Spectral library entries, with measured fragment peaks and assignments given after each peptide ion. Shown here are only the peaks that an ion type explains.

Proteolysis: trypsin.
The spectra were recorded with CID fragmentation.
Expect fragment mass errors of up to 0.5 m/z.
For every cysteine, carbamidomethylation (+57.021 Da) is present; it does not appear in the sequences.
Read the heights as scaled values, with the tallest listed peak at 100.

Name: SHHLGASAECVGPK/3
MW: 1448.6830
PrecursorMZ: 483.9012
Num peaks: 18
147.11 8 y1
244.23 10 y2
301.30 31 y3
336.84 60 b7-H2O^2+
345.66 52 b7^2+
400.44 16 y4
525.86 20 b10^2+
560.30 70 y5
561.35 21 y5 isotope
575.42 23 b11^2+
585.34 8 b6-H2O
603.49 59 b6 or b12^2+
613.52 12 y12^2+
672.33 16 y6-NH3 or b7-H2O
689.36 100 y6
760.40 37 y7
829.47 7 y8-H2O
847.47 24 y8
Conf.: 99%

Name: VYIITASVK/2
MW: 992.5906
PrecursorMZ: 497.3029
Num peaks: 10
228.20 8 y2-H2O
235.18 24 a2
263.18 36 b2
366.32 23 y7^2+
404.39 7 y4
505.40 15 y5
590.38 6 b5
618.44 48 y6
731.52 100 y7
894.56 5 y8
Conf.: 98%

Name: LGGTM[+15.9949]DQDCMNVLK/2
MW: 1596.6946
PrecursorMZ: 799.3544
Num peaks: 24
260.28 18 y2
359.39 14 y3
473.37 38 y4
474.45 11 y4 isotope
573.24 18 b6-H2O
591.29 22 b6
604.40 29 y5
714.54 35 y12^2+
834.39 28 b8
879.45 100 y7
880.53 39 y7 isotope
976.30 12 b9-H2O
990.49 30 y8-NH3
991.44 12 y8-NH3 isotope
1007.55 59 y8
1008.49 24 y8 isotope
1122.48 92 y9
1123.48 42 y9 isotope
1239.49 13 b11
1269.51 32 y10
1270.57 16 y10 isotope
1320.53 19 b12-H2O
1338.52 28 b12
1451.63 17 b13
Conf.: 99%